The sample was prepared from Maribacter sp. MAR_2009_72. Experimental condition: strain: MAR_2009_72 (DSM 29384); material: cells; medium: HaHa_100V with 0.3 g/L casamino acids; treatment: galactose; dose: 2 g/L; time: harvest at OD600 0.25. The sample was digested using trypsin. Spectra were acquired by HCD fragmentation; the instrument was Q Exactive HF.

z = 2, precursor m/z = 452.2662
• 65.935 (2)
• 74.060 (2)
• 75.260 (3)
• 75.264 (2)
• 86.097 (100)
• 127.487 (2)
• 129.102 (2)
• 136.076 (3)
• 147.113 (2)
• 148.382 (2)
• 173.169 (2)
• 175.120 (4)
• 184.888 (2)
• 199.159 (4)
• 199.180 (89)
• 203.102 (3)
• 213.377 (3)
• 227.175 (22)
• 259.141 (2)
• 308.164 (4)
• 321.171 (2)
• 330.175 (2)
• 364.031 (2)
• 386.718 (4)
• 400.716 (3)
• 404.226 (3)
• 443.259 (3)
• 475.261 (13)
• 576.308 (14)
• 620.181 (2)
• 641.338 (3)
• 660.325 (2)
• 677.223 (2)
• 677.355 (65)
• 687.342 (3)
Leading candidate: LITTAQTR 98%
Chemical formula: C38H70N12O13
Calculated monoisotopic mass: 902.5185 Da
Precursor error: -0.8 ppm
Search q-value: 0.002
Observed mass: 902.518 Da
Residues whose order the peaks leave open: Q6-T7
Ion assignments:
74.060	imm(T)
86.097	imm(L/I)
175.120	y1
199.180	a2
203.102	internal TT
227.175	b2
259.141	y2-NH3
330.175	y6-H2O^2
386.718	y7-H2O^2
404.226	y3
443.259	prec-H2O^2
475.261	y4
576.308	y5
660.325	y6-NH3
677.355	y6